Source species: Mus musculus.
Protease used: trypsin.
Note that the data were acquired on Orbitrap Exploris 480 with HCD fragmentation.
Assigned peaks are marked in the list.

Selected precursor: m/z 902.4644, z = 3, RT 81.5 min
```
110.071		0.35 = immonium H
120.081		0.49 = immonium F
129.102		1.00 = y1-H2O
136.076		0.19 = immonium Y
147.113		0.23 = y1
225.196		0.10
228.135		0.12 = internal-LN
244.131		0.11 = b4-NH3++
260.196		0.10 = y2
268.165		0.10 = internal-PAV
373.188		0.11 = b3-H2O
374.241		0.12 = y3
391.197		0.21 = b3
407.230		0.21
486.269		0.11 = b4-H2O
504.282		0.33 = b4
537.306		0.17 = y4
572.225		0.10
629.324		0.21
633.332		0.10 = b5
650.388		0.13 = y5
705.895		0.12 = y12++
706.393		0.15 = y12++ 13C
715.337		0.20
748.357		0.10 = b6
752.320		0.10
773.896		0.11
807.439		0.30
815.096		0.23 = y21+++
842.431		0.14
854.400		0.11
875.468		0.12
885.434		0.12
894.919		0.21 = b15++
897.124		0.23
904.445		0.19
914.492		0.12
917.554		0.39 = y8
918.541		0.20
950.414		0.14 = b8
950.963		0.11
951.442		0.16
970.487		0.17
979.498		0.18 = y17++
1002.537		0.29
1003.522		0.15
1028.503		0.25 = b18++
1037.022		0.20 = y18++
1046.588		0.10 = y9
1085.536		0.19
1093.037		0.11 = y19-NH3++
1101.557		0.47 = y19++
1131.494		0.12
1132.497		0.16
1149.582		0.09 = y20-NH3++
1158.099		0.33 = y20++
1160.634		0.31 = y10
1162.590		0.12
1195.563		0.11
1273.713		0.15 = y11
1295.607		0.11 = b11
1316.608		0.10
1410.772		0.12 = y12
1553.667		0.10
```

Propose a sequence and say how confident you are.
FDKIEDMAMLTHLNEPAVLYNLK - 99%